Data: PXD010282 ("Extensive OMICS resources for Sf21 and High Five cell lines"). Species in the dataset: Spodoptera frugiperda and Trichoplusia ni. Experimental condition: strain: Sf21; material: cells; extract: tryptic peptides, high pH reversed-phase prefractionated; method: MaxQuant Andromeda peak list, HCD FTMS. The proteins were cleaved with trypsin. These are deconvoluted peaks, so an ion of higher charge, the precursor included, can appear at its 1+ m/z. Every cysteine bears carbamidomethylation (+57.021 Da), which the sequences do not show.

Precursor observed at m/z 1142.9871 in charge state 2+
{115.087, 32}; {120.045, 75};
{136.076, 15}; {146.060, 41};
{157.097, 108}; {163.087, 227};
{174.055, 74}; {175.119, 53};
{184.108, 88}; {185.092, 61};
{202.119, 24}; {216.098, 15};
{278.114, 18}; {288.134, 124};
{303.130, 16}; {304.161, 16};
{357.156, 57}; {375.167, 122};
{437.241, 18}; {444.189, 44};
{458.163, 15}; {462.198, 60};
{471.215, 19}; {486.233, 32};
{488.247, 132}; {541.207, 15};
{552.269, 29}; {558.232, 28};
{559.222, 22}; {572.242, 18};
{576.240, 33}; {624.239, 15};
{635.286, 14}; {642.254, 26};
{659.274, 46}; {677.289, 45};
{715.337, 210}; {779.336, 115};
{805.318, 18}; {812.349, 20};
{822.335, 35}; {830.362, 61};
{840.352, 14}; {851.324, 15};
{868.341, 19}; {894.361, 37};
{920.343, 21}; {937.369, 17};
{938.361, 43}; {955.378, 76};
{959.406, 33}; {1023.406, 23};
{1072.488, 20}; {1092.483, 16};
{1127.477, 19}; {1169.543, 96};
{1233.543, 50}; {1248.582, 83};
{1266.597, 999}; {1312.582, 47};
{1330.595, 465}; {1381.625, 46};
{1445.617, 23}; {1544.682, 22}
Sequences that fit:
* SPW(+3.99)SNTYDPPLEDGSM(+15.99)PSER	90%
Mass error: +0.3 ppm | Explained intensity: 79% | Cleavages seen: 15 of 19 | Observed mass: 2283.960 Da
Matched peaks:
mz,ion
136.076,Y immonium
157.097,a2
175.119,y1
185.092,b2
216.098,internal NT
278.114,internal W(+3.99)S
288.134,internal PW(+3.99)
303.130,internal SNT
304.161,y2
357.156,b3-H2O
375.167,b3
437.241,internal PPLE
444.189,b4-H2O
462.198,b4
488.247,y4
552.269,internal PPLED
558.232,b5-H2O
576.240,b5
635.286,y5
659.274,b6-H2O
677.289,b6
715.337,y7-CH4SO
779.336,y7
822.335,b7-H2O
830.362,y8-CH4SO
840.352,b7
894.361,y8
937.369,b8-H2O
938.361,b8-NH3
955.378,b8
959.406,y9-CH4SO
1023.406,y9
1072.488,y10-CH4SO
1169.543,y11-CH4SO
1233.543,y11
1266.597,y12-CH4SO
1312.582,y12-H2O
1330.595,y12
1381.625,y13-CH4SO
1445.617,y13
1544.682,y14-CH4SO